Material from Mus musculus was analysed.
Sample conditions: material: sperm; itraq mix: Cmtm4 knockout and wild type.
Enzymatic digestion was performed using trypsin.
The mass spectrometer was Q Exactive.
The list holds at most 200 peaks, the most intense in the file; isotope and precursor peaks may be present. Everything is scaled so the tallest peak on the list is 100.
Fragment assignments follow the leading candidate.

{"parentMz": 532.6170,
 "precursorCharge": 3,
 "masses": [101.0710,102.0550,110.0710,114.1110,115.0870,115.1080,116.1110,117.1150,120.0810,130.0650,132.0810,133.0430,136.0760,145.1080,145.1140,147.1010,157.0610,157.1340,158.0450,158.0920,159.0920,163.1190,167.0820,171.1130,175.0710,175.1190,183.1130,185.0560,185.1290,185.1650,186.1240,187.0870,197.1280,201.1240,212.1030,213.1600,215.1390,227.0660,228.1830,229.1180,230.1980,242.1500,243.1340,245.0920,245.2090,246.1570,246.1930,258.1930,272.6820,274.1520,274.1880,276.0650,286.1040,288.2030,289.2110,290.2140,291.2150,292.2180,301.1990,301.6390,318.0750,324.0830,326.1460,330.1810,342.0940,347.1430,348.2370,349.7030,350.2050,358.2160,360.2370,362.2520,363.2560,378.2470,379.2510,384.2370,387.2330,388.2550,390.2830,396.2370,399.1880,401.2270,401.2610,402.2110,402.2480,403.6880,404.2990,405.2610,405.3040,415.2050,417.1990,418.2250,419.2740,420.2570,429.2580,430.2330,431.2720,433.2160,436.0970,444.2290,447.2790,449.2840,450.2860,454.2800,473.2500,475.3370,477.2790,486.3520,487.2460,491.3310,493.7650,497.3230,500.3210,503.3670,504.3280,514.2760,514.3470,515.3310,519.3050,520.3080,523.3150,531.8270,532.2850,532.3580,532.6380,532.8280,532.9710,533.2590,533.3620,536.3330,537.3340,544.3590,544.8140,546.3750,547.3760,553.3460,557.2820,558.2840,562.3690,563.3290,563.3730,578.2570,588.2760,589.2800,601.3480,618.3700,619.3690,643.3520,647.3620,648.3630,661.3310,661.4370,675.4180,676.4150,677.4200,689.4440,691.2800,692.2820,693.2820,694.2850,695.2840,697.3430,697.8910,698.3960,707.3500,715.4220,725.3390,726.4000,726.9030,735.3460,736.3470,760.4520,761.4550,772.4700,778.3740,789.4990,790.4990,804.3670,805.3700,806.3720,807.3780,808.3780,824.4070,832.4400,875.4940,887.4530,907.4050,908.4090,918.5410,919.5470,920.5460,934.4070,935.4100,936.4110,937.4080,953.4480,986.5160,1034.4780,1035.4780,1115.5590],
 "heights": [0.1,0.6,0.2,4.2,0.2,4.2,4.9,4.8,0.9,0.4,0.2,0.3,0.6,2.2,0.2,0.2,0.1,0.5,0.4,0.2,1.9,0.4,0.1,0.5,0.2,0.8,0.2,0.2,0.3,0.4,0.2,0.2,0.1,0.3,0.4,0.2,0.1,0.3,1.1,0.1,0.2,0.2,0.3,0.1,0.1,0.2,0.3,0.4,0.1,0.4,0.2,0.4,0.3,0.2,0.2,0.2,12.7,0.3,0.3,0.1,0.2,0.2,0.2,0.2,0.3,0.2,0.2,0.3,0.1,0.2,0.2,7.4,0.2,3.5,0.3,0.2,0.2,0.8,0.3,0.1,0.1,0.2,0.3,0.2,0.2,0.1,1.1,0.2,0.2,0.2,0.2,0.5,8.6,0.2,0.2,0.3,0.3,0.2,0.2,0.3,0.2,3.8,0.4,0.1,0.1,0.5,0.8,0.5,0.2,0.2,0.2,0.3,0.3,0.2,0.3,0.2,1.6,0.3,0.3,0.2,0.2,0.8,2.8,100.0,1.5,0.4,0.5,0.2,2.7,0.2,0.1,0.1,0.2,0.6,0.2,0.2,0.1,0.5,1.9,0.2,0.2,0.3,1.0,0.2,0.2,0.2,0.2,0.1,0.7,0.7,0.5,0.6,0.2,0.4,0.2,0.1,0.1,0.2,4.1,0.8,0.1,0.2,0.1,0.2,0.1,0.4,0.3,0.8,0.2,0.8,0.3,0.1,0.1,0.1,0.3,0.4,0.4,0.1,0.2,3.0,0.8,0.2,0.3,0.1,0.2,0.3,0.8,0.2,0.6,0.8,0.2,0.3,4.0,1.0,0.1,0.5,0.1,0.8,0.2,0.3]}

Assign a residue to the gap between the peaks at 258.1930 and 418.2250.
The gap comes to 160.0320. The residue that fits is cysteine (C) with carbamidomethylation, residue mass 160.0306.

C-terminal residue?
K, that is, lysine.

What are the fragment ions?
291.2150 y(1), 378.2470 y(2), 449.2840 y(3), 562.3690 y(4), 661.4370 y(5), 258.1930 b(1), 418.2250 b(2), 578.2570 b(3), 693.2820 b(4), 806.3720 b(5), 935.4100 b(6), 1034.4780 b(7), 274.1880 y(1)-NH3, 360.2370 y(2)-H2O, 431.2720 y(3)-H2O, 544.3590 y(4)-H2O, 272.6820 y(4)-H2O++, 772.4700 y(6)-H2O, 387.2330 y(6)-NH3++, 230.1980 a(1), 778.3740 a(5), 436.0970 internal-C[+57.0215]C[+57.0215]D, 102.0550 E immonium, 133.0430 C(cam) immonium, 145.1080 intact tag, 114.1110 tag reporter, 115.1080 tag reporter, 116.1110 tag reporter, 117.1150 tag reporter, 292.2180 y(1) M+1, 379.2510 y(2) M+1, 450.2860 y(3) M+1, 563.3730 y(4) M+1, 694.2850 b(4) M+1, 695.2840 b(4) M+2, 807.3780 b(5) M+1, 808.3780 b(5) M+2, 936.4110 b(6) M+1, 937.4080 b(6) M+2, 1035.4780 b(7) M+1

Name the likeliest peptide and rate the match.
[+144.1021]-IC[+57.0215]C[+57.0215]DLEVLASK[+144.1021] (prob. 99%)

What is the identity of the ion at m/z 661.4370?
m/z 661.4370 is identified as y(5), representing the last 5 residues (VLASK), charge 1+.

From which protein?
Propionyl-CoA carboxylase beta chain, mitochondrial (Pccb, Q99MN9), residues 517 to 527.

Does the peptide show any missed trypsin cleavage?
No missed sites.